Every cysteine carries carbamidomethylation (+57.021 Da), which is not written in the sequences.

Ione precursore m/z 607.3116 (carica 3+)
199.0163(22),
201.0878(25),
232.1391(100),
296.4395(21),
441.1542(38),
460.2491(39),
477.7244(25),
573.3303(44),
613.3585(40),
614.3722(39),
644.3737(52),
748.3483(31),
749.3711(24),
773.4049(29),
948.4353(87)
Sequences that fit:
* EAHPELAAEVEAIIDGR, probability 99%
PTMs: none
Molecular formula: C78H126N22O28
Calculated mass: 1818.9112 Da
Precursor mass error: +1.0 ppm
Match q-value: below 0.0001
Source protein: Probable transketolase (tkt, P22976)
Taxon: Streptococcus pneumoniae
Neutral mass: 1818.913 Da
Order not fixed by the main ion series: E1-A2, H3-A7, A8-E9, I14-D15, G16-R17
Marked peaks:
201.0878 b2
232.1391 y2
460.2491 y4
573.3303 y5
644.3737 y6
748.3483 b7
773.4049 y7
948.4353 b9

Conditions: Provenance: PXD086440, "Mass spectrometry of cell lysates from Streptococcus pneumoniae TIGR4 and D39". The study covers Streptococcus pneumoniae TIGR4 and Streptococcus pneumoniae D39. Filtered lysates separated on Superdex 75 SEC; fractions 4-5 concentrated (10 kDa cutoff), run on 12% SDS-PAGE, Coomassie-stained bands excised and trypsin-digested; LC-MS/MS on Q Exactive HF. Sample conditions: strain: TIGR4; genotype: wild type; material: cell lysate; extract: size-exclusion fractions 4-5, >10 kDa, SDS-PAGE band. Protease for the digest: trypsin. Data acquired on Q Exactive HF.